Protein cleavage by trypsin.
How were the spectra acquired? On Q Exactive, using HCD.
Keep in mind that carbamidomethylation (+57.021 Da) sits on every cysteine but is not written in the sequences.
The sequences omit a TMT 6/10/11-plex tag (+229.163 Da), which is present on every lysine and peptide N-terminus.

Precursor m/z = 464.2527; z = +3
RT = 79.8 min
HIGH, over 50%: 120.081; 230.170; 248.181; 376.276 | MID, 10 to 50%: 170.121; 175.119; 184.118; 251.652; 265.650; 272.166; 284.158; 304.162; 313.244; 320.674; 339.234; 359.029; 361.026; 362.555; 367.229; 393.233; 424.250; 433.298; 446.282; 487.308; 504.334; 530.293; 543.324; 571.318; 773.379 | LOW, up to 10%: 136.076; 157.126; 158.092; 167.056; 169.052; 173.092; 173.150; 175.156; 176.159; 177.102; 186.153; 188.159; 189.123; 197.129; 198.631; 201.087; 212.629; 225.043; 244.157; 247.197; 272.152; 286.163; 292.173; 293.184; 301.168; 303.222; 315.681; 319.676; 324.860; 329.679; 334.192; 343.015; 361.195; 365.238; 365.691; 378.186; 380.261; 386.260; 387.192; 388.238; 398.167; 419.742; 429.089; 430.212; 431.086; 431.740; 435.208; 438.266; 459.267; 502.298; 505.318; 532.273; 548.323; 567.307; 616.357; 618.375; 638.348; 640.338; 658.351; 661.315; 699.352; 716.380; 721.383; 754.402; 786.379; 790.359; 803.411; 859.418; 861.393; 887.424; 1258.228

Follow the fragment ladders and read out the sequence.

The precursor at m/z 464.2527 with charge 3+ has a neutral mass of 1389.736 Da.

y ions, from the C-terminus, starting at water plus a proton (19.018):
y1 376.276: +357.258 = K(+229.16)
y2 504.334: +128.058 = Q
y3 618.375: +114.041 = N
From the end of the y ladder to the whole peptide (MH+): 772.37 = residues not identified by this step

b series from the N-terminal end, starting value H+ (1.007):
b1 367.229: +366.222 = H with the terminal +229.16
b2 424.250: +57.021 = G
b3 571.318: +147.068 = F
b4 658.351: +87.033 = S
b5 773.379: +115.028 = D
b6 887.424: +114.045 = N
From the last b ion to the whole peptide (MH+, less water): 485.31 = a gap that may be K(+229.16) + Q (this step gives no order)

matched_peptide = HGFSDNQK; calculated_mass = 1389.741 Da.

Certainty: 99%
Fragment matches: 120.081: imm F | 184.118: b1 2+ | 212.629: b2 2+ | 230.170: tag ion | 244.157: y2-NH3 2+ | 286.163: b3 2+ | 320.674: b4-H2O 2+ | 329.679: b4 2+ | 339.234: a1 | 367.229: b1 | 376.276: y1 | 378.186: b5-H2O 2+ | 387.192: b5 2+ | 424.250: b2 | 435.208: b6-H2O 2+ | 487.308: y2-NH3 | 504.334: y2 | 543.324: a3 | 571.318: b3 | 618.375: y3 | 640.338: b4-H2O | 658.351: b4 | 716.380: y4-NH3 | 773.379: b5 | 803.411: y5-NH3 | 887.424: b6